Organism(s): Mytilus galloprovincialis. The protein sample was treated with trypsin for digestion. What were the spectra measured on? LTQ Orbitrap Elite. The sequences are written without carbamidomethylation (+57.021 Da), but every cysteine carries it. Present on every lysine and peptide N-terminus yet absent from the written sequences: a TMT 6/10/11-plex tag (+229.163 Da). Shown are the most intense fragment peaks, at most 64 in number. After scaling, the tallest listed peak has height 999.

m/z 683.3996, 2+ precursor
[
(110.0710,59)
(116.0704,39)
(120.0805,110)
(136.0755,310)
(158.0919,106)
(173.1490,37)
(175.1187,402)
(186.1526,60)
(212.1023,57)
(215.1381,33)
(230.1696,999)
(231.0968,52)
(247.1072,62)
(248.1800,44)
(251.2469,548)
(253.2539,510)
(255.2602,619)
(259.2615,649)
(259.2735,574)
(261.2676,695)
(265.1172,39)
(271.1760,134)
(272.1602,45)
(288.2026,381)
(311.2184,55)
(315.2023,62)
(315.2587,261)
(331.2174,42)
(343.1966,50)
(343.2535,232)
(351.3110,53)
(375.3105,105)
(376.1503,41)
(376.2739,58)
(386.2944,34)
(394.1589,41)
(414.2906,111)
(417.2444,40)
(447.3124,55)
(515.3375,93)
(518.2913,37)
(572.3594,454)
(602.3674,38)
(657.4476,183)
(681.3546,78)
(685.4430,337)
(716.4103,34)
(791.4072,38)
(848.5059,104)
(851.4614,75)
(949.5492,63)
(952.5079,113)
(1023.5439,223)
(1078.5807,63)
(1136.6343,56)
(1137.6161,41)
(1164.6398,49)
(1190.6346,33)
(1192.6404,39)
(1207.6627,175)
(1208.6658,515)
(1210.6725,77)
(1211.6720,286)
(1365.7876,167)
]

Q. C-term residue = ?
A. It is arginine (R).

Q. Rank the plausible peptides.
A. LATGIYTELR
P(correct): 99%

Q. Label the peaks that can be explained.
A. cleaved tag = 230.1696 | b4 = 572.3594 | y1 = 175.1187 | y2 = 288.2026 | b5 = 685.4430 | immonium Y = 136.0755 | a1 = 315.2587 | b1 = 343.2535 | y9 = 1023.5439 | a5 = 657.4476 | prec = 1365.7876 | y2-17 = 271.1760 | y8 = 952.5079 | b2 = 414.2906 | y1-17 = 158.0919 | b6 = 848.5059 | b3 = 515.3375 | y5 = 681.3546 | y7 = 851.4614 | b7 = 949.5492 | ATGI internal = 343.1966 | TGI internal = 272.1602 | YTE-18 internal = 376.1503 | YTE internal = 394.1589 | y3 = 417.2444 | y4 = 518.2913 | a2 = 386.2944

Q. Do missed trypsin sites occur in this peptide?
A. None.

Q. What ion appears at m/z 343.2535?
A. Identity of m/z 343.2535: b1 - the first residue (L), charge 1+.

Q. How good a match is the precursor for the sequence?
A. The error is -1.5 ppm, given a calculated m/z of 683.4006.